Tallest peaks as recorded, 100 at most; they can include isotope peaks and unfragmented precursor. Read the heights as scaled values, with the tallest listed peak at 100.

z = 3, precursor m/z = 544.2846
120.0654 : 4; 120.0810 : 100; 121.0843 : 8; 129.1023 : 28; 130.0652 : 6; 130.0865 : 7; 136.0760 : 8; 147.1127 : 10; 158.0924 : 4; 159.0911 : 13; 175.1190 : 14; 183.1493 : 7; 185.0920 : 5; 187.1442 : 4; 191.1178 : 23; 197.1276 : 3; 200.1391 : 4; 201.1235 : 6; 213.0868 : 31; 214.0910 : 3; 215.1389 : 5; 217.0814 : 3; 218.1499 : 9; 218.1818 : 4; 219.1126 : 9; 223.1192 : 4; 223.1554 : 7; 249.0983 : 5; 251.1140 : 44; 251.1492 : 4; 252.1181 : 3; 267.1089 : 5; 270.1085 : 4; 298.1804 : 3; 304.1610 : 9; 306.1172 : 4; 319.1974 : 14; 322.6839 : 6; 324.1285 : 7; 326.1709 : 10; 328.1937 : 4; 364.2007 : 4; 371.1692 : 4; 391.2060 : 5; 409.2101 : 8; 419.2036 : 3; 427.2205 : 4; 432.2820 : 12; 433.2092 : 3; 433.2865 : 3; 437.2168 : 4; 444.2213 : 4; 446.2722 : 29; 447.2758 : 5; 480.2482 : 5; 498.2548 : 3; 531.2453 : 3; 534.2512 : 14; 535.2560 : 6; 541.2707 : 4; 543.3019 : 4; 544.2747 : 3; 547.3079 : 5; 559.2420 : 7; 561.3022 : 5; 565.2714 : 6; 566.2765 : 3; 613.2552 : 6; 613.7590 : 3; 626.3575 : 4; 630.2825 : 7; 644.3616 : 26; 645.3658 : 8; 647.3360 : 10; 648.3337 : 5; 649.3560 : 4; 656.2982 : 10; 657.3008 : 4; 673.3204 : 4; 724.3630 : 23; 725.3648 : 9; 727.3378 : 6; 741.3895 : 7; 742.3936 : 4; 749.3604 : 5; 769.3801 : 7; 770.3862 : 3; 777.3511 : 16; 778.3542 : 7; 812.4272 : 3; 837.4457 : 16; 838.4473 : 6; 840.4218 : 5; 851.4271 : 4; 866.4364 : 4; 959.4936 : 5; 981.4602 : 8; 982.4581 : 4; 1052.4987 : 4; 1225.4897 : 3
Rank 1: FADGRTEPIPDITAK
Estimated probability: 0.99
Explained intensity: 39%
Bond coverage: 9 of 14
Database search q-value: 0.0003
Source protein: Uncharacterized protein (AA0117_g10451, A0A177DF31)
Position in protein: 87-101
Observed mass: 1629.832 Da
Order not shown by the fragments: F1-A2, G4-E7, P8-I9
Identified fragments: 147.1127 = y1 | 218.1499 = y2 | 319.1974 = y3 | 432.2820 = y4 | 547.3079 = y5 | 644.3616 = y6 | 322.6839 = y6^2 | 649.3560 = y12^2 | 219.1126 = b2 | 777.3511 = b7 | 129.1023 = y1-18 | 130.0865 = y1-17 | 200.1391 = y2-18 | 201.1235 = y2-17 | 191.1178 = a2 | 749.3604 = a7 | 326.1709 = internal-IPD | 427.2205 = internal-PDIT | 444.2213 = internal-GRTE | 498.2548 = internal-PDITA | 120.0810 = immonium F | 121.0843 = immonium F iso1 | 433.2865 = y4 iso1 | 645.3658 = y6 iso1 | 778.3542 = b7 iso1

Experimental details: Conditions of this sample: organism: Alternaria alternata; material: resting conidia. The peptides result from digestion with trypsin. MS used: Q Exactive.